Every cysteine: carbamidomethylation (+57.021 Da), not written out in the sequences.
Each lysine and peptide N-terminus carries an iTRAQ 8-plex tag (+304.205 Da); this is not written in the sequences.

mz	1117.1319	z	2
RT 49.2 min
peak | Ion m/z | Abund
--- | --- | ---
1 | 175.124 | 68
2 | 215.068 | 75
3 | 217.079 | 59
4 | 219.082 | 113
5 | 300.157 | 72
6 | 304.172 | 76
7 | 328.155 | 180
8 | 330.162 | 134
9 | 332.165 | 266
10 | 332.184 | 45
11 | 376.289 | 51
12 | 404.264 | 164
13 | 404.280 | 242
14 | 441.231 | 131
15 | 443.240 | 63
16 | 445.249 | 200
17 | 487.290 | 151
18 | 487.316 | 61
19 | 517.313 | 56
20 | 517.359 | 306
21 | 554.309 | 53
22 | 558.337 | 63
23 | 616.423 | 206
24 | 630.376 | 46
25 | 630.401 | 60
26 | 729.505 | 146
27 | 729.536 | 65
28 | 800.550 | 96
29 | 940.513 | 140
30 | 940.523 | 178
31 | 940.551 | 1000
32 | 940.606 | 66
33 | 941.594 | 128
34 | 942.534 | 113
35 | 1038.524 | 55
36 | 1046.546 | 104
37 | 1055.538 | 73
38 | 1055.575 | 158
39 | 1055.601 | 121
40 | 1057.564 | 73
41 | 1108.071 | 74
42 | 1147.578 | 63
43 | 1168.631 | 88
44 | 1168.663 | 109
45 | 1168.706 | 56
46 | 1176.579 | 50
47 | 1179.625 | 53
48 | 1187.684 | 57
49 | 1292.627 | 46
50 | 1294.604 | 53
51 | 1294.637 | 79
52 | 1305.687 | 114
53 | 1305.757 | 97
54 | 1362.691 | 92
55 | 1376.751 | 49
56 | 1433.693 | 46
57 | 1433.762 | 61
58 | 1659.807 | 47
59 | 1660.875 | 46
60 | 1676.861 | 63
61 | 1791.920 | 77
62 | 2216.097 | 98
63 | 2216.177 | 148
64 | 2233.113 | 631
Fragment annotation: 487.290 (y4) | 1046.546 (y9) | 1147.578 (y10) | 1362.691 (y12) | 1433.762 (y13) | 404.280 (b1) | 517.359 (b2) | 616.423 (b3) | 729.505 (b4) | 800.550 (b5) | 376.289 (a1)
Putative IDs: {"VLVLAATNTPYALDQAIR": "probable"}
Monoisotopic mass: 2232.2785 Da | Share of listed intensity explained: 20% | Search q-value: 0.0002 | Observed mass: 2232.249 Da

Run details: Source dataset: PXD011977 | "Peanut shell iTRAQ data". The sample was sourced from Arachis hypogaea. The sample: run type: fraction series; material: shell; extract: high-pH reversed-phase peptide fraction; itraq channels: mixed treatment conditions. Digested with trypsin. Instrument for these spectra: TripleTOF 5600.